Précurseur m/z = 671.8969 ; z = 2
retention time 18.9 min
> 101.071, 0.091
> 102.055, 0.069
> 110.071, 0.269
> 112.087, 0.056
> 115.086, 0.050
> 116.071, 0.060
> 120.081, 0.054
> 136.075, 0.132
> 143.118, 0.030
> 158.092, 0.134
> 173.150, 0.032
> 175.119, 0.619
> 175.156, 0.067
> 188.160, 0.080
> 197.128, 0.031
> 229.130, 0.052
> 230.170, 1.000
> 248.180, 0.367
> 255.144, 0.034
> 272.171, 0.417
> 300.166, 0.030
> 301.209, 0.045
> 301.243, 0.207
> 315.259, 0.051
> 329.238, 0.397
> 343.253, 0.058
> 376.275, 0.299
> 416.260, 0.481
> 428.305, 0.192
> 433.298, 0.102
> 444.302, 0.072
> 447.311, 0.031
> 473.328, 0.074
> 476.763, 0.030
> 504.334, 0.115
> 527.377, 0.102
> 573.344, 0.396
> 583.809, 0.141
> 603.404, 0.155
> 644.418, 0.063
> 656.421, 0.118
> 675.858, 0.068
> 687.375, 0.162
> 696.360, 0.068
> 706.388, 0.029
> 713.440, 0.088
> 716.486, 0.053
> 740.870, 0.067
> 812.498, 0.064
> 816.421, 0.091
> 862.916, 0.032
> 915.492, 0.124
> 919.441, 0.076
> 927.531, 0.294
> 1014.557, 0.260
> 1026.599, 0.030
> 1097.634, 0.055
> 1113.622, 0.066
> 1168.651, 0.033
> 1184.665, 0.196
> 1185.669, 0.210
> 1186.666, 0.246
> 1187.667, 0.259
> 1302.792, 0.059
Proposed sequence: [TMT6plex]-VVVEGVN[Deamidated]VAAR, firm
PTMs: a TMT 6/10/11-plex tag on the N-terminus and deamidation on N7 | Molecular formula: C56[13C]4H104N15[15N]O18 | Error: -2.0 ppm | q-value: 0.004 | Protein: Large ribosomal subunit protein uL24 (rplX, A0A3T1CJT8) | Residues: 36-46 | Taxon: Qipengyuania flava | Precursor neutral mass: 1341.779 Da | Order not fixed by the main ion series: none
Annotation: 102.06: imm E, 112.09: imm R-NH3, 158.09: y1-NH3, 175.12: y1, 229.13: y2-NH3, 230.17: cleaved tag, 300.17: y3-NH3, 301.24: a1, 329.24: b1, 416.26: y4, 428.31: b2, 527.38: b3, 656.42: b4, 687.38: y7, 713.44: b5, 812.50: b6, 816.42: y8, 915.49: y9, 927.53: b7, 1014.56: y10, 1026.60: b8, 1097.63: b9

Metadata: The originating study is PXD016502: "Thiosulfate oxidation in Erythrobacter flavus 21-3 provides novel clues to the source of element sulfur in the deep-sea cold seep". This one is from Qipengyuania flava. Experimental condition: strain: 21-3; genome: CP032228; material: cells; genotype: wild type; medium: 2216E marine broth in artificial seawater. Proteolytic enzyme: trypsin. Data were collected with HCD fragmentation on Q Exactive Plus.